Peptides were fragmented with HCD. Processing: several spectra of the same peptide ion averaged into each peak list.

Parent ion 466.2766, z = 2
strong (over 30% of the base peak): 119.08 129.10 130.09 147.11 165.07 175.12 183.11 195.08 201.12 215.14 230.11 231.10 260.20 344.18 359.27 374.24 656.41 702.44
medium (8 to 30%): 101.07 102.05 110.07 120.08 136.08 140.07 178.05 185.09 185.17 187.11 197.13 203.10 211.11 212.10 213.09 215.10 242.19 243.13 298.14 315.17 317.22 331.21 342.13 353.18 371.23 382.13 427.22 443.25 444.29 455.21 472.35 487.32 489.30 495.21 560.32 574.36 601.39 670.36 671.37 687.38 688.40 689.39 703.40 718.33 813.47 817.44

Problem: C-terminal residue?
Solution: K (lysine).

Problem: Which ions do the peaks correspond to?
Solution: {"y1": 147.11, "y2": 260.20, "y3": 359.27, "y4": 472.35, "y5": 601.39, "y6": 702.44, "b2": 230.11, "y1-H2O": 129.10, "y1-NH3": 130.09, "y2-H2O": 242.19, "y7-NH3": 813.47, "b2-H2O": 212.10, "b2-NH3": 213.09, "int. TEI": 344.18, "int. TEIV": 443.25, "Imm-Q": 101.07, "Imm-E": 102.05}

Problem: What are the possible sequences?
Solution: TQTEIVLK (secure, 99%)